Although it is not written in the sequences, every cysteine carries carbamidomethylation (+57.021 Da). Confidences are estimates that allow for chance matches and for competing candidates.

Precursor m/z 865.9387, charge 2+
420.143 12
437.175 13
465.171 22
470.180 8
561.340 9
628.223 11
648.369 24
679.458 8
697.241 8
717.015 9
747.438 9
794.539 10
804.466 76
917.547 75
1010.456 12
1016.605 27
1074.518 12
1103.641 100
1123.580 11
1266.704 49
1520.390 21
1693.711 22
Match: DADYYSVLGVSKNATK [very high]
Mods: none; Precursor mass error: +6.1 ppm; Share of listed intensity explained: 75%; Bonds covered: 8 of 15; Cleavage: one end was not made by the enzyme
Peak identities:
- y11, 1103.641
- y8, 804.466
- y9, 917.547
- y12, 1266.704
- y10, 1016.605
- y6, 648.369
- b4, 465.171
- b5, 628.223
- y7, 747.438
- y5, 561.340
- b6-H2O, 697.241

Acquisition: The sample was sourced from Arabidopsis thaliana. Recorded for this sample: material: rosette leaf, StrepTactin affinity eluate. Protein cleavage by trypsin. Instrument: Q Exactive.